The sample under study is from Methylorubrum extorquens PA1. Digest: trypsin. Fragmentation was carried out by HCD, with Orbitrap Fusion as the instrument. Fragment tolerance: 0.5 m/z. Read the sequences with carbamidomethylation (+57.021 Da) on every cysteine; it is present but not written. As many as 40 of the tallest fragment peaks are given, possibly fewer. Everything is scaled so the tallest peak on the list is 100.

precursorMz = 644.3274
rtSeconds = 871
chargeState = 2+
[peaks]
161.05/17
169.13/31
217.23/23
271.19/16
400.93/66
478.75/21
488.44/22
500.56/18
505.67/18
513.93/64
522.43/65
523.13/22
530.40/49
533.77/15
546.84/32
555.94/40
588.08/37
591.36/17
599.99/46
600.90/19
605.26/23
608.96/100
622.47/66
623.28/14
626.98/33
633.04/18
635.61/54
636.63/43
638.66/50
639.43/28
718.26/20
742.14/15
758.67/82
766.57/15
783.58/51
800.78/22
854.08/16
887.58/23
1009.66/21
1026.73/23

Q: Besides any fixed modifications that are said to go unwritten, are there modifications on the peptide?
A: No.

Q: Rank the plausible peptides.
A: LMRENRPETAA
Confidence: confident, 99%

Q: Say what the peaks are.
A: {"y2": 161.05, "y5": 488.44, "y7": 758.67, "y8": 887.58, "y9 2+": 522.43, "y10 2+": 588.08, "b4": 530.40, "b6": 800.78, "b6 2+": 400.93, "b8": 1026.73, "b10 2+": 599.99, "b8-NH3": 1009.66, "a2": 217.23, "prec-H2O 2+": 635.61}